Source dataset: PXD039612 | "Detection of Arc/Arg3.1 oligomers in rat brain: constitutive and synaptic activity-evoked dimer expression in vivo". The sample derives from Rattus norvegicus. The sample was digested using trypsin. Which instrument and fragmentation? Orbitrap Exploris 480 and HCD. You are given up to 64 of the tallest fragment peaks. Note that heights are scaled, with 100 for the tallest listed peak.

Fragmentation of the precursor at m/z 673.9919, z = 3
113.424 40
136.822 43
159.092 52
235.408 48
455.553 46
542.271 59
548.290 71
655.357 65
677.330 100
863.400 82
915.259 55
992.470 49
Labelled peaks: 677.330 -> y6; 863.400 -> y7; 548.290 -> y5; 655.357 -> b6; 542.271 -> b5; 159.092 -> Imm-W; 992.470 -> y8
ID: YHAAVLTNSAEWEAAC[Carbamidomethyl]VK (0.90)
Chemical formula: C89H134N24O28S | Theoretical neutral mass: 2018.9520 Da | Mass error: +0.9 ppm | Intensity explained: 67% | Bond coverage: 6 of 17 | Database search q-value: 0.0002 | From protein: Aminopeptidase-like 1 (Npepl1, A0A8I5Y6D5) | Organism: Rattus norvegicus | Precursor neutral mass: 2018.954 Da | Residues whose order the peaks leave open: Y1-V5, T7-A10, A14-K18